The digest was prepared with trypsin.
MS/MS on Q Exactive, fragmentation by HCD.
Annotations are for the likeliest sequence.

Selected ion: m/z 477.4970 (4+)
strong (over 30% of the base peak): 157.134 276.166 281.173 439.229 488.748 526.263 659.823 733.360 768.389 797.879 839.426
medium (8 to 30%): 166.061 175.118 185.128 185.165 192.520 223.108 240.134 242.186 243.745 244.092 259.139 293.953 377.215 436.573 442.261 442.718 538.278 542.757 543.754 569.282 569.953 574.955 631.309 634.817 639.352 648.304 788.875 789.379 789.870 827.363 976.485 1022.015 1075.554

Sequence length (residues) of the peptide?
A total of 17 residues.

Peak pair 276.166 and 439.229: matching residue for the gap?
The step is 163.063; tyrosine (Y) has residue mass 163.063 and matches it.

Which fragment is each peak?
y1+ 175.12; y2+ 276.17; y3+ 439.23; y4+ 526.26; y5+ 639.35; y6+ 768.39; y7+ 839.43; y8+ 976.49; y8++ 488.75; y9+ 1075.55; y9++ 538.28; y11++ 631.31; y12++ 659.82; y13++ 733.36; y14++ 797.88; y15+++ 574.96; b2+ 185.13; b4+ 442.26; b12++ 634.82; y2-NH3+ 259.14; y14-H2O++ 788.88; a2+ 157.13; int IK 242.19; int GGE 244.09; y14-H2O++ M+1 789.38

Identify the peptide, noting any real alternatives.
AIKEFGGEVHAEISYTR (near certain, 99%)

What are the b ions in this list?
b2, b4 and b12.

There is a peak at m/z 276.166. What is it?
m/z 276.166 represents y2+, namely the last 2 residues (TR), charge 1+.